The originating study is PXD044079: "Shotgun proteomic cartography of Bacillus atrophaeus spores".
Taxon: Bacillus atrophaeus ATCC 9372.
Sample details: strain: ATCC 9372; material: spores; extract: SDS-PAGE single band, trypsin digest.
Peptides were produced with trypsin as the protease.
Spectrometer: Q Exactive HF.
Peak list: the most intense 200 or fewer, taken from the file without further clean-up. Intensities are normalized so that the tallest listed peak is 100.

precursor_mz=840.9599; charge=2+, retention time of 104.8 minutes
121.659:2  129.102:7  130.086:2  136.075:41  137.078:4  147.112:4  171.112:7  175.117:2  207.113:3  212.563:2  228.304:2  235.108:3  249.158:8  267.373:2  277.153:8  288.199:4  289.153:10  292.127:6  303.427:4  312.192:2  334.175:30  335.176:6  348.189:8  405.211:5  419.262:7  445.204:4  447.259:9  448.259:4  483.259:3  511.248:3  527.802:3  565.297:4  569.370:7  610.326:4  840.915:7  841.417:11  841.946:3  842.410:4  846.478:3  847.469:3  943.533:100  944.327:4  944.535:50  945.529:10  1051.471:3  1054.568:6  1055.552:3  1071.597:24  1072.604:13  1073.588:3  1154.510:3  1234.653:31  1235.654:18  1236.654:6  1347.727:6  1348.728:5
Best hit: VAYLYQPYNPAILR
Estimated confidence: 0.99
Other candidates: none in contention
PTMs: none; Chemical formula: C81H121N19O20; Calculated mass: 1679.9035 Da; Error: +1.0 ppm; Explained intensity: 82%; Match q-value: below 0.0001; From protein: Phosphoenolpyruvate-protein phosphotransferase (BATR1942_04720, A0ABM5LVL8); Species: Bacillus atrophaeus; Residues the ladder does not order: V1-A2, Y8-N9, P10-I12
Fragment assignments:
136.075,imm Y
137.078,imm Y iso1
171.112,b_2
175.117,y_1
207.113,int(AY-28)
235.108,int(AY)
249.158,int(YL-28)
277.153,int(YL)
288.199,y_2
292.127,int(YQ)
334.175,b_3
335.176,b_3 iso1
348.189,int(AYL)
405.211,int(LYQ)
419.262,a_4
447.259,b_4
448.259,b_4 iso1
569.370,y_5
610.326,b_5
846.478,y_7
943.533,y_8
944.535,y_8 iso1
945.529,y_8 iso2
1054.568,y_9-17
1071.597,y_9
1072.604,y_9 iso1
1234.653,y_10
1235.654,y_10 iso1
1236.654,y_10 iso2
1347.727,y_11
1348.728,y_11 iso1